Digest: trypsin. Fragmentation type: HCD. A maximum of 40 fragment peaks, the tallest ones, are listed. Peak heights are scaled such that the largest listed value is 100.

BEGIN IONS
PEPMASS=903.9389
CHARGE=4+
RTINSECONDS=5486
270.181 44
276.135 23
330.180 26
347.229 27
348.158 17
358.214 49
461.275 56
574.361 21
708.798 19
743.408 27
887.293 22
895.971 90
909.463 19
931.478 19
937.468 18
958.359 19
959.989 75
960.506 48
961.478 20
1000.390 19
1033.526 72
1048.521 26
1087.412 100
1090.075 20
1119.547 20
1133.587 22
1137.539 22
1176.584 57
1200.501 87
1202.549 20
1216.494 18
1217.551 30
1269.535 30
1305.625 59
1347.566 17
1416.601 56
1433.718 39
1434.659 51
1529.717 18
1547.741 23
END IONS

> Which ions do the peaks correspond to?
347.23	y3
461.28	y4
574.36	y5
961.48	y8
1048.52	y9
1119.55	y10
1176.58	y11
1305.63	y12
1433.72	y13
895.97	y16^2+
931.48	y17^2+
959.99	y18^2+
1033.53	y19^2+
1090.08	y20^2+
1133.59	y21^2+
348.16	b3
958.36	b8
1087.41	b9
1200.50	b10
1347.57	b11
1416.60	b12-H2O
708.80	b12-H2O^2+
276.14	internal FGA
358.21	internal PFL

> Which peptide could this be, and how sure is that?
TVM[Oxidation]WDHGDELFSLFGAPFLKEGASEEEINLSK
How sure: 0.98

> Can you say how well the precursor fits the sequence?
+3.7 ppm, based on a calculated m/z of 903.9355.

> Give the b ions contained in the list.
b3, b8, b9, b10 and b11.